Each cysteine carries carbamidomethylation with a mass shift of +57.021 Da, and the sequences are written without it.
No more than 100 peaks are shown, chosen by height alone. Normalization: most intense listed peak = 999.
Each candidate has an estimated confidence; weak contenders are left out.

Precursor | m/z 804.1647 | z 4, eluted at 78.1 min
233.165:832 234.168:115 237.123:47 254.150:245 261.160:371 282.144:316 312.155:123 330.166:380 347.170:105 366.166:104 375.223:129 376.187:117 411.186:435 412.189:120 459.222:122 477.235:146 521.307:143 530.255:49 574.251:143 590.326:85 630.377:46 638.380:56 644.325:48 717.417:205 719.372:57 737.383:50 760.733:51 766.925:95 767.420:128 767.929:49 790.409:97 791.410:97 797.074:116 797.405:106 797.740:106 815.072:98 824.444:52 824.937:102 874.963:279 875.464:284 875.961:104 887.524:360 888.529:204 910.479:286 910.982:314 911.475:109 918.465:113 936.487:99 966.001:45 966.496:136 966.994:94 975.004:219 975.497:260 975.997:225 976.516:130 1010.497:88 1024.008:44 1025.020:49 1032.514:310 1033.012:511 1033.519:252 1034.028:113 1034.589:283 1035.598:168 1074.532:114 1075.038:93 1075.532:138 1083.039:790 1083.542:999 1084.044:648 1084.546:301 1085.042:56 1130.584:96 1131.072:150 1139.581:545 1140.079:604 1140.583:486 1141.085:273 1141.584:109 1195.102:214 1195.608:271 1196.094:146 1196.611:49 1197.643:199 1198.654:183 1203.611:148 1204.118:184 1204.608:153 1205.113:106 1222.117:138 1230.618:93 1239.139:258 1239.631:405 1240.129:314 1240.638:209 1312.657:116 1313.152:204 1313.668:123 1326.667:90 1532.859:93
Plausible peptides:
1) FLTDLFAQLTDEATDEEKRQELVNFLK | 99%
Mods: none
Molecular formula: C144H225N35O48
Theoretical neutral mass: 3212.6241 Da
Precursor mass error: +1.7 ppm
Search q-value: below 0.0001
Species: Homo sapiens
Measured neutral mass: 3212.630 Da
Residues whose order the peaks leave open: F1-L2, T3-D4, E16-V23, N24-K27
Fragment ions: 233.165 a2, 234.168 a2 isotope, 261.160 b2, 312.155 int LTD-H2O, 330.166 int LTD, 347.170 int FAQ, 376.187 int DLF, 459.222 b4-H2O, 477.235 b4, 521.307 y4, 590.326 b5, 719.372 b6-H2O, 737.383 b6, 766.925 y12^2, 767.420 y12^2 isotope, 767.929 y12^2 2nd isotope, 790.409 b7-H2O, 791.410 b7-H2O isotope, 824.444 y13^2, 874.963 y14^2, 875.464 y14^2 isotope, 875.961 y14^2 2nd isotope, 910.479 y15^2, 910.982 y15^2 isotope, 918.465 b8-H2O, 936.487 b8, 966.001 y16-H2O^2, 966.496 y16-NH3^2, 966.994 y16-NH3^2 isotope, 975.004 y16^2, 975.497 y16^2 isotope, 975.997 y16^2 2nd isotope, 1024.008 y17-NH3^2, 1032.514 y17^2, 1033.012 y17^2 isotope, 1033.519 y17^2 2nd isotope, 1034.028 y17^2 3rd isotope, 1074.532 y18-NH3^2, 1075.038 y18-NH3^2 isotope, 1075.532 y18-NH3^2 2nd isotope, 1083.039 y18^2, 1083.542 y18^2 isotope, 1084.044 y18^2 2nd isotope, 1084.546 y18^2 3rd isotope, 1130.584 y19-H2O^2, 1131.072 y19-NH3^2, 1139.581 y19^2, 1140.079 y19^2 isotope, 1140.583 y19^2 2nd isotope, 1141.085 y19^2 3rd isotope, 1195.102 y20-NH3^2, 1195.608 y20-NH3^2 isotope, 1203.611 y20^2, 1204.118 y20^2 isotope, 1230.618 y21-NH3^2, 1239.139 y21^2, 1239.631 y21^2 isotope, 1240.129 y21^2 2nd isotope, 1240.638 y21^2 3rd isotope, 1312.657 y22^2, 1313.152 y22^2 isotope, 1532.859 y12

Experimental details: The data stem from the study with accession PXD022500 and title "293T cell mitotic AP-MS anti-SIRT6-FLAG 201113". Organism of origin: Homo sapiens. Sample details: strain: HEK293T; material: cells; treatment: paclitaxel (mitotic arrest); time: mitosis; medium: DMEM with 10% fetal bovine serum; extract: anti-FLAG immunoprecipitation, in-gel digest. Digested with trypsin. Fragment spectra were generated by HCD and measured on Q Exactive HF.